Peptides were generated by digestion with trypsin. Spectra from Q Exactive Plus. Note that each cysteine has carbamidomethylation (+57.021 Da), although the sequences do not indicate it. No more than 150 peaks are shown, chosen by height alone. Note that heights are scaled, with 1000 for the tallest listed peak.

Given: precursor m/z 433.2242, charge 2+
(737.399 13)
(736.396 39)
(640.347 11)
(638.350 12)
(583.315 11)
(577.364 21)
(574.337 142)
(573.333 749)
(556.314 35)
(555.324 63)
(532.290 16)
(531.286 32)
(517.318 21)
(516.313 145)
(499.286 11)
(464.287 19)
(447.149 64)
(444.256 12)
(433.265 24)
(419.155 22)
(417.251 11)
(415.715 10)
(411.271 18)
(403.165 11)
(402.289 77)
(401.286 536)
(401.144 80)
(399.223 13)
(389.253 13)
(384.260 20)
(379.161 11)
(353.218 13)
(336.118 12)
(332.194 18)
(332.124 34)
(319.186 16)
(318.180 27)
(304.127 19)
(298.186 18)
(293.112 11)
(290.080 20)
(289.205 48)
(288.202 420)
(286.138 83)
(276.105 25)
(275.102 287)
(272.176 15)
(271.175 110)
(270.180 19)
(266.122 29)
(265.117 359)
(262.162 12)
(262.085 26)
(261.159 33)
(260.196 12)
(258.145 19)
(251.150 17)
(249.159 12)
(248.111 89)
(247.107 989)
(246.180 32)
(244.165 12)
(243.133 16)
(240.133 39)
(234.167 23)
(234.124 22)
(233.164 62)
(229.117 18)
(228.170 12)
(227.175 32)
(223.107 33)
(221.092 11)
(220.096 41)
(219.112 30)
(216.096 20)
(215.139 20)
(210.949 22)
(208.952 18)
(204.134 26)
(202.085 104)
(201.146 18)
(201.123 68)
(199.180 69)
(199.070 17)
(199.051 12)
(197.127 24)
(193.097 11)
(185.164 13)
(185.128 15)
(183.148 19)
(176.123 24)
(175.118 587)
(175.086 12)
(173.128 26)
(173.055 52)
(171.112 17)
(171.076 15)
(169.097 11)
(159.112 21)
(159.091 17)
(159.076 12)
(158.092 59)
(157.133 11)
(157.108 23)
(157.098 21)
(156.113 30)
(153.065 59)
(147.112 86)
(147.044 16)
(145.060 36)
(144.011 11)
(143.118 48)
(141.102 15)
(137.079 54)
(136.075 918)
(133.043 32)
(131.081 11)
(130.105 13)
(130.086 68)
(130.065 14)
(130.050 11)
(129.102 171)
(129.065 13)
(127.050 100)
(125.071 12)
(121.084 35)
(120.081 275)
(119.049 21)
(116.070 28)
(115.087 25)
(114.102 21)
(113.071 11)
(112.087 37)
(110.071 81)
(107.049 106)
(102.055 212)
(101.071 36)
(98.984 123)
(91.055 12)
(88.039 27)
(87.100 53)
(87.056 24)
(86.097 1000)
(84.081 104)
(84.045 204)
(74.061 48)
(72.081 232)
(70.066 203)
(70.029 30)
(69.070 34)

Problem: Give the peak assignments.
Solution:
y1 +R 175.118
y2 +L 288.202
y3 +I 401.286
y4 +D 516.313
y5 +G 573.333
y6 +Y 736.396
b2 +EY 293.112
y1-H2O 157.108
y1-NH3 158.092
y2-NH3 271.175
y3-NH3 384.260
y4-NH3 499.286
y5-H2O 555.324
b2-H2O 275.102
b3-H2O 332.124
b4-H2O 447.149
a1 102.055
a2 265.117
internal GD-CO 145.060
internal GD 173.055
internal YG-CO 193.097
internal IL-CO 199.180
internal DI-CO 201.123
internal YG 221.092
internal IL 227.175
internal DI 229.117
internal GDI 286.138
internal YGD 336.118
internal GDIL 399.223
imm. E-H2O 84.045
imm. L/I 86.097
imm. D 88.039
imm. R-NH3 112.087
imm. Y 136.075
imm. L/I M+1 87.100
imm. Y M+1 137.079
y1 M+1 176.123
a2 M+1 266.122
y2-NH3 M+1 272.176
b2-H2O M+1 276.105
y2 M+1 289.205
y3 M+1 402.289
y4 M+1 517.318
y5 M+1 574.337
y6 M+1 737.399

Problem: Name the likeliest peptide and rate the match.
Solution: EYGDILR - 98%

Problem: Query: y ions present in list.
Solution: y1, y2, y3, y4, y5 and y6.

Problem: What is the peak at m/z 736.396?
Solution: For m/z 736.396, the assignment is y6: the last 6 residues (YGDILR), charge 1+.

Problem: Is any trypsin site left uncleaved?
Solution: None were missed.